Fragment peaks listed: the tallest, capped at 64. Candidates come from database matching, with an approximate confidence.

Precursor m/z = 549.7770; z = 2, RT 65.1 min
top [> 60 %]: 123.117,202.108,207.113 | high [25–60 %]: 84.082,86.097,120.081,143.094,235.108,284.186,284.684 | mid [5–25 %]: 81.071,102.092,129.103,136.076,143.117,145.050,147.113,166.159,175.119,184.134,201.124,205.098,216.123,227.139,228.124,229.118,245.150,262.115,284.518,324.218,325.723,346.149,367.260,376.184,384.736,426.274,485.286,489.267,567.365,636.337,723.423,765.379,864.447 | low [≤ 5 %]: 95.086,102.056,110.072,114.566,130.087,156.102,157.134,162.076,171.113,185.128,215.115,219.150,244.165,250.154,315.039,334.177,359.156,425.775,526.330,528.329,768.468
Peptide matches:
1. SFVEFLNDK (firm)
Mods: none | Intensity explained: 36% | Bonds covered: 6 of 8 | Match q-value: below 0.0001 | Protein: protein disulfide-isomerase (Pdi1, D8LR34) | Taxon: Ectocarpus siliculosus | Order not fixed by the main ion series: S1-F2, N7-D8
Matched peaks: 84.082 imm. K-NH3, 86.097 imm. L/I, 102.056 imm. E, 120.081 imm. F, 129.103 y1-H2O, 130.087 y1-NH3, 147.113 y1, 207.113 a2, 235.108 b2, 334.177 b3, 359.156 y3-NH3, 376.184 y3, 489.267 y4, 636.337 y5, 765.379 y6, 864.447 y7

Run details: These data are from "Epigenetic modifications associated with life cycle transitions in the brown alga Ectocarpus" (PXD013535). Derived from Ectocarpus siliculosus. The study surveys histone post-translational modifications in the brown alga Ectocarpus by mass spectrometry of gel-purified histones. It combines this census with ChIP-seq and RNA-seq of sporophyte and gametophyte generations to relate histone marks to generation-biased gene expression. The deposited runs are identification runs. Digestion enzyme: trypsin. MS instrument: Q Exactive HF-X | fragmentation: HCD.